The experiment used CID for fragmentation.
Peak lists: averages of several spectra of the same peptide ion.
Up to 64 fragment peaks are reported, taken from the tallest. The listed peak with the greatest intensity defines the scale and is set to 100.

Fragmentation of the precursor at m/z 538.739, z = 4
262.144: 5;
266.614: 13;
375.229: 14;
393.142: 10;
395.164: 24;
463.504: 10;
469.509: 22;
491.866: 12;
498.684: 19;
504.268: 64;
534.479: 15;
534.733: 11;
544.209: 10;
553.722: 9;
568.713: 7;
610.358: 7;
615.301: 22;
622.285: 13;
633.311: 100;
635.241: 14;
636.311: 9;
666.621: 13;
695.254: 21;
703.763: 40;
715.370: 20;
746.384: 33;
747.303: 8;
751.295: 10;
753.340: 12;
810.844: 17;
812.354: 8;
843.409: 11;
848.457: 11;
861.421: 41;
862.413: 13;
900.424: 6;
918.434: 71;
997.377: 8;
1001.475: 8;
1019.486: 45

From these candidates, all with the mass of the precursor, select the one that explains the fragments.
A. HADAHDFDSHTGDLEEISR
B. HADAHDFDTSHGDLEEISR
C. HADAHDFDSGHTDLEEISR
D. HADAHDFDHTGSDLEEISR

Choice A (HADAHDFDSHTGDLEEISR). b and y ion matches: 16 for A, 14 for B, 14 for C and 13 for D.

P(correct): 99%
Assignments: y2 (262.144) | b5^2 (266.614) | y3 (375.229) | b4 (395.164) | b13^3 (469.509) | b9^2 (498.684) | y4 (504.268) | parent-NH3^4 (534.479) | parent-NH3^4+i (534.733) | y5-H2O (615.301) | y11^2 (622.285) | y5 (633.311) | b13^2 (703.763) | y6 (746.384) | b14-H2O^2 (751.295) | y13^2 (753.340) | y14^2 (810.844) | y7-H2O (843.409) | y7 (861.421) | y7+i (862.413) | y8-H2O (900.424) | y8 (918.434) | y9-H2O (1001.475) | y9 (1019.486)